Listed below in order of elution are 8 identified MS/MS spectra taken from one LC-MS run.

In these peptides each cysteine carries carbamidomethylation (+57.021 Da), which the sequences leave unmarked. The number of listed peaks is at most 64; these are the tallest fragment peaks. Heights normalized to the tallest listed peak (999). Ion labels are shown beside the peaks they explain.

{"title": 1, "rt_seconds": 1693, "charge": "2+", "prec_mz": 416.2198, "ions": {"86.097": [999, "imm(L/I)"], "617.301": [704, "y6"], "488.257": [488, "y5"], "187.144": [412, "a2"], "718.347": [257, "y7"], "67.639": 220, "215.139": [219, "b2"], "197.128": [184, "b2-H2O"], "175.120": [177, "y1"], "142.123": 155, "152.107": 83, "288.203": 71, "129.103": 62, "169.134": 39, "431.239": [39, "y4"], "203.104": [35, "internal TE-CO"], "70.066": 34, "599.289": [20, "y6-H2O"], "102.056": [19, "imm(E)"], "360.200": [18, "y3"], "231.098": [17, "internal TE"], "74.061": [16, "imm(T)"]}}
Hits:
1. LTEGAANR (confidence 0.99)
Observed mass: 830.425 Da

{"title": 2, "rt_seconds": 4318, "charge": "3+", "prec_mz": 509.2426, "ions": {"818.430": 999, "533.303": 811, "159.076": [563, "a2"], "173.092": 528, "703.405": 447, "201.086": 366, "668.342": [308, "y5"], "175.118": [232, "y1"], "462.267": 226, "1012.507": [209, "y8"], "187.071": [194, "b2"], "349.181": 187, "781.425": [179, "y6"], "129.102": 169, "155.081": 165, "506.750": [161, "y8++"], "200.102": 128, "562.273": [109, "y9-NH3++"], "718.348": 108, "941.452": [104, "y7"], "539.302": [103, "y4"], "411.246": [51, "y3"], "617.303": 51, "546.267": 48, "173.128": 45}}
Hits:
1. DAQAQACIEQHVR (confidence 0.99)
Observed mass: 1524.706 Da

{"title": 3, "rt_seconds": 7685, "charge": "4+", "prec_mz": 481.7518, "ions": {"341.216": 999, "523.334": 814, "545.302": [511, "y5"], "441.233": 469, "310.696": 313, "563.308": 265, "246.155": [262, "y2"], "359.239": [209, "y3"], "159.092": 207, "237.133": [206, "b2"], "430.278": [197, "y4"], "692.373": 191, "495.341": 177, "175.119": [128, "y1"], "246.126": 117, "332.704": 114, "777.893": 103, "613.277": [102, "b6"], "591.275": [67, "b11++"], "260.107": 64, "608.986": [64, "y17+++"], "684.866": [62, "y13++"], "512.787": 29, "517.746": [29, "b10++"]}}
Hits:
1. VHSMTGVGQHFVVDAIAR (confidence 0.99)
Observed mass: 1922.978 Da

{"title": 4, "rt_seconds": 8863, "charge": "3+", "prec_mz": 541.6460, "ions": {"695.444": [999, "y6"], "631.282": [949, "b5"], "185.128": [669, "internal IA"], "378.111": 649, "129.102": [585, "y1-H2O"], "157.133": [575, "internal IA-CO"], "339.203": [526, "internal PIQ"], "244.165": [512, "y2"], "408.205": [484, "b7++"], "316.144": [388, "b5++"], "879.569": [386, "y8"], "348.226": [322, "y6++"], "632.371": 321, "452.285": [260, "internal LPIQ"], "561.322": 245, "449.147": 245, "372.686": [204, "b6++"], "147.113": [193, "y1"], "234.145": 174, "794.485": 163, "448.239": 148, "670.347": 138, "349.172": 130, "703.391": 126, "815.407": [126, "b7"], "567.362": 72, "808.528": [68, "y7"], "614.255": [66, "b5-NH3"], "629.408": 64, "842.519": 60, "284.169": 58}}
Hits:
1. KYSDHIALPIQLPK (confidence 0.90)
Observed mass: 1621.916 Da

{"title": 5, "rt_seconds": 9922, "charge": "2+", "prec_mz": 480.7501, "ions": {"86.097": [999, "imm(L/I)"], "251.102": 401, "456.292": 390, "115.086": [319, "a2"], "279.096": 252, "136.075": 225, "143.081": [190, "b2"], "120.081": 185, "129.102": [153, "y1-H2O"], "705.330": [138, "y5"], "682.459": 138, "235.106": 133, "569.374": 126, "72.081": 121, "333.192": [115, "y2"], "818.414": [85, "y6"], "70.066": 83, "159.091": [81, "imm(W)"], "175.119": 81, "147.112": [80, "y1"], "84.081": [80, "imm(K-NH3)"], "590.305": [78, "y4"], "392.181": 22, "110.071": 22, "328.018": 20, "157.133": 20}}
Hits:
1. AALDAWWK (confidence 0.99)
Observed mass: 959.486 Da
Likely co-fragmented peptide: DYLLPALR (2+), giving y1 175.12, b2 279.10, b3 392.18, y4 456.29, y5 569.37, y6 682.46

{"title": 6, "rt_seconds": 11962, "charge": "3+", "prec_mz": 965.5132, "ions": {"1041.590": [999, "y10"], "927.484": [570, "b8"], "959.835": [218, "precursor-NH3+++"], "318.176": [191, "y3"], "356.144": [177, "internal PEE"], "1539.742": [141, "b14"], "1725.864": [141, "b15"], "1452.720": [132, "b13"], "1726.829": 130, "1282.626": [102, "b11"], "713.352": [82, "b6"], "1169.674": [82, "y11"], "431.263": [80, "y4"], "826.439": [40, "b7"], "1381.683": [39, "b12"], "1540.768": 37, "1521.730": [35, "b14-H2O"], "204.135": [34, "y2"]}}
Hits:
1. RVNLDDITPEEVASWKPGETILLNGK (confidence 0.90)
Observed mass: 2893.518 Da

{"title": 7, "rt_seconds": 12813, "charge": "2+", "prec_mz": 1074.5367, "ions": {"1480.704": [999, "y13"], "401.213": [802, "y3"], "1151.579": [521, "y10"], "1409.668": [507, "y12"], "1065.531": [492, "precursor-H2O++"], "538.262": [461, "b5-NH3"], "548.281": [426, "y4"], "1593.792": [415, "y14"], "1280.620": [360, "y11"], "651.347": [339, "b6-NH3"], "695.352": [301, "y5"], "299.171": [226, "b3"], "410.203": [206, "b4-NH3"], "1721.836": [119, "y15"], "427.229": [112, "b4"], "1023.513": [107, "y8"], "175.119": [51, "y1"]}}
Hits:
1. QGLQQLAEEGATQVFFPER (confidence 0.99)
Observed mass: 2147.059 Da

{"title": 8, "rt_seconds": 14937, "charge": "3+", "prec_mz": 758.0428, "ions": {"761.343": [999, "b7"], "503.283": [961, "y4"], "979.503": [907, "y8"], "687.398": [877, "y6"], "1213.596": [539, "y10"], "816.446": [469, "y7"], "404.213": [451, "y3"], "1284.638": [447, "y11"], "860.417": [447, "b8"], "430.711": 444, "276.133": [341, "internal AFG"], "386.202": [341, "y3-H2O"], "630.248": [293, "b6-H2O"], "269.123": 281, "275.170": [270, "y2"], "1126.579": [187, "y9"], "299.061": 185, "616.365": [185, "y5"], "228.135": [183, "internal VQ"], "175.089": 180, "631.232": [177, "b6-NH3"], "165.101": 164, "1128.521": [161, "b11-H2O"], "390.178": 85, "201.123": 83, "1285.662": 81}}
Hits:
1. QEAFGDLVQASFYEAIVEQK (confidence 0.99)
Observed mass: 2271.107 Da

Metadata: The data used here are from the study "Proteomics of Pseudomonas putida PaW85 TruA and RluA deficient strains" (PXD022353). The biological material was derived from Pseudomonas putida KT2440. Recorded for this sample: strain: PaW85 (KT2440 isogenic); material: whole cells; genotype: wild type; medium: M9 glucose + casamino acids; time: mid-log phase. The proteins underwent trypsin digestion. The mass spectrometer used for acquisition was LTQ Orbitrap XL.